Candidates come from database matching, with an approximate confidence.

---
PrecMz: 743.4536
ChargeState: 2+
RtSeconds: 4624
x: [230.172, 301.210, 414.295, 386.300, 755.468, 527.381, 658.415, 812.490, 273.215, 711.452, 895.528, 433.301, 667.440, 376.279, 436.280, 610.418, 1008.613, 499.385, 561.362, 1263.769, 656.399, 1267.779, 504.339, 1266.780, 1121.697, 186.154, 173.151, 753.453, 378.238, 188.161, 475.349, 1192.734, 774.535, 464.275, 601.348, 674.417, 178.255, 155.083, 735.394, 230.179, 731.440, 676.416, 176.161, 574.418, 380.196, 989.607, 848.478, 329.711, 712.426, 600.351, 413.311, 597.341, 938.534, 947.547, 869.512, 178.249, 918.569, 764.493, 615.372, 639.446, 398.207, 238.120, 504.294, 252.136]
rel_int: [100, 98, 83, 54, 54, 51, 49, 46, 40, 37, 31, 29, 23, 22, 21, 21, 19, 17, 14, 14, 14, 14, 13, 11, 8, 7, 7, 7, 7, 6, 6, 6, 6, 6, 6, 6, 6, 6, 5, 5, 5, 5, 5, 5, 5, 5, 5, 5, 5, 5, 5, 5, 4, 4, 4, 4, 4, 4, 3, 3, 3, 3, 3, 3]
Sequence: [TMT6plex]-AILM[Oxidation]GPPGAGK[TMT6plex] - very strong, 99%
Theoretical neutral mass: 1484.8791 Da
Mass error: +9.1 ppm
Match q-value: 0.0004
Protein's organism: Desulfitobacterium hafniense
Measured neutral mass: 1484.893 Da
Assigned peaks:
int. GP: 155.08
intact tag: 230.17
int. GPP: 252.14
a1: 273.22
b1: 301.21
y5^2: 329.71
y1: 376.28
y6^2: 378.24
int. PPGAG: 380.20
a2: 386.30
b2: 414.30
y2: 433.30
a3: 499.39
y3: 504.34
b3: 527.38
y4: 561.36
b4-CH4SO: 610.42
y5: 658.42
b5-CH4SO: 667.44
b4: 674.42
precursor-CH4SO^2: 711.45
b5: 731.44
y6: 755.47
b6-CH4SO: 764.49
y7: 812.49
y8-CH4SO: 895.53
b8-CH4SO: 918.57
b9-CH4SO: 989.61
y9-CH4SO: 1008.61
y10-CH4SO: 1121.70

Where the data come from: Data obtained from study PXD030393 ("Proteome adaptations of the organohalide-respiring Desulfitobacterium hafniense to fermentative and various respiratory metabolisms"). This one is from Desulfitobacterium hafniense DCB-2. Sample conditions: strain: DCB-2; material: cells; extract: OFF-Gel peptide fraction; fraction: 12. Protease used: trypsin. MS2 spectra: HCD, acquired on Orbitrap Fusion Lumos.